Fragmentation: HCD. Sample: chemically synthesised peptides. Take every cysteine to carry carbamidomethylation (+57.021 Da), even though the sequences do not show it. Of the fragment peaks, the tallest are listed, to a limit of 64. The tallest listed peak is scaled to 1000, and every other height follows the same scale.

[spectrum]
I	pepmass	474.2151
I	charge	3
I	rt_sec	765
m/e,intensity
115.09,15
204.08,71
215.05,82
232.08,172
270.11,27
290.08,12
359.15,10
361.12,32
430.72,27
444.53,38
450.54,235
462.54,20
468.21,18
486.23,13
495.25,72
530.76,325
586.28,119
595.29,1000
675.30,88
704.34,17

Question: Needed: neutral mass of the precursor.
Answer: Result 1419.623 Da; calc: (m/z − 1.00728) × 3.

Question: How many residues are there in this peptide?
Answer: 13 residues long.

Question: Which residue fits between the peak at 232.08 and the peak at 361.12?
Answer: A residue mass of 129.04, that of glutamate (E), matches the observed gap of 129.04.

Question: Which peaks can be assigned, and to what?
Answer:
  204.08 a2
  232.08 b2
  290.08 internal CE
  359.15 b6 2+
  361.12 b3
  430.72 y8 2+
  450.54 y12 3+
  468.21 precursor-H2O 3+
  486.23 internal EAER
  495.25 y9 2+
  530.76 y10 2+
  586.28 y11-H2O 2+
  595.29 y11 2+
  675.30 y12 2+
  704.34 y7

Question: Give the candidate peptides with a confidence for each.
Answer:
- ACEAERPGVGSCK 0.99